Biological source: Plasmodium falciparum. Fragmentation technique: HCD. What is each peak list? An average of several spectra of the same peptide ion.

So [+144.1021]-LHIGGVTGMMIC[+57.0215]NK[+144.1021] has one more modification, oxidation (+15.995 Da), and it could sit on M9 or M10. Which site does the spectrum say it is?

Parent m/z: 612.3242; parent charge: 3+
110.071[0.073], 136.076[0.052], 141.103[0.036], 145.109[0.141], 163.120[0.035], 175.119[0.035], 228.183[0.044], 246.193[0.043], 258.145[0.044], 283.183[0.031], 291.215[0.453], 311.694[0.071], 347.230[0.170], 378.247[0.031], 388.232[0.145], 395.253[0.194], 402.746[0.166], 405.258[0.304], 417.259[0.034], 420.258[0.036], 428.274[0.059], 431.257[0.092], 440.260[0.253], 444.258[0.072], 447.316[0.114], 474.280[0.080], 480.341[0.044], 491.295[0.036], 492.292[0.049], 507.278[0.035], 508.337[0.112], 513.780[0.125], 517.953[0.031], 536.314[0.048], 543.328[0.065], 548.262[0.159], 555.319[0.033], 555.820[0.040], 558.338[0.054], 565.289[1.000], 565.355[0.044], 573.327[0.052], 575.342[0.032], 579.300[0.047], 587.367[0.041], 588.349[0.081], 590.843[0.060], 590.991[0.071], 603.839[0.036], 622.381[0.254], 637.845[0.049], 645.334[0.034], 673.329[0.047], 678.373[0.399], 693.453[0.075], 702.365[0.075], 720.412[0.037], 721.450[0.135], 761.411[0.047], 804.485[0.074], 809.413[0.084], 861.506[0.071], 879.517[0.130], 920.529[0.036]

The modification is placed on M9, which gives [+144.1021]-LHIGGVTGM[+15.9949]MIC[+57.0215]NK[+144.1021]. Placement on M9 fits b9++ at 513.780 and y5+ at 809.413; placement on M10 does not.

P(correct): 0.98
Fragment assignments:
| m/z | ion |
|---|---|
| 110.071 | immonium H |
| 145.109 | intact tag |
| 258.145 | int GVT |
| 283.183 | b4++ |
| 291.215 | y1+ |
| 311.694 | b5++ |
| 388.232 | y2-NH3+ |
| 395.253 | b2+ |
| 402.746 | b7-H2O++ |
| 405.258 | y2+ |
| 431.257 | b8-H2O++ |
| 440.260 | b8++ |
| 480.341 | a3+ |
| 508.337 | b3+ |
| 513.780 | b9++ |
| 548.262 | y3-NH3+ |
| 565.289 | y3+ |
| 565.355 | b4+ |
| 579.300 | b10++ |
| 590.991 | parent-CH4SO+++ |
| 622.381 | b5+ |
| 678.373 | y4+ |
| 693.453 | a6+ |
| 721.450 | b6+ |
| 804.485 | b7-H2O+ |
| 809.413 | y5+ |
| 861.506 | b8-H2O+ |
| 879.517 | b8+ |